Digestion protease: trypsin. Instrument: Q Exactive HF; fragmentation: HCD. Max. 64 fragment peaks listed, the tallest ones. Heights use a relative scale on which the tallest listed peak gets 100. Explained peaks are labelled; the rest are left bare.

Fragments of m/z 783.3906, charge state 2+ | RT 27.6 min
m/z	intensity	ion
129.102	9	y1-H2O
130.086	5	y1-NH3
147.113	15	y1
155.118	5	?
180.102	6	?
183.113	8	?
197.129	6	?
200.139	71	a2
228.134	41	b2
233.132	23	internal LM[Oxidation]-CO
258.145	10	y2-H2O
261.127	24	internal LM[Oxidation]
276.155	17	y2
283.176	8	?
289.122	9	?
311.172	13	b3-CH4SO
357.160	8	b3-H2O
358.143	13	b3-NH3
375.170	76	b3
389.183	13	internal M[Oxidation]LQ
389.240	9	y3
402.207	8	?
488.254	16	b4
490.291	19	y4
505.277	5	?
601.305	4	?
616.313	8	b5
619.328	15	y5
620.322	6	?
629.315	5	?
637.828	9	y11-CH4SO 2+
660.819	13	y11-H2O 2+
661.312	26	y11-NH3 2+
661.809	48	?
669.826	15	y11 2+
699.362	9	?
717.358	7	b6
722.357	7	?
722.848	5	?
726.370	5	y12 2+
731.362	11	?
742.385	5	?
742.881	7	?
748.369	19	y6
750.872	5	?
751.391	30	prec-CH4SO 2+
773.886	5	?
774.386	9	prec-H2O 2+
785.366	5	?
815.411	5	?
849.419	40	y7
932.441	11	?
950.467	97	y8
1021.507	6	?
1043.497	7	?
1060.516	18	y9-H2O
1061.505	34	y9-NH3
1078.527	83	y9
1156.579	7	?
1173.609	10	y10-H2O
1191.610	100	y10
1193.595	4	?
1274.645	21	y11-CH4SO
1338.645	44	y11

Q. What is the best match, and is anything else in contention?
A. NLM[Oxidation]LQTTEETIEK
Match confidence: high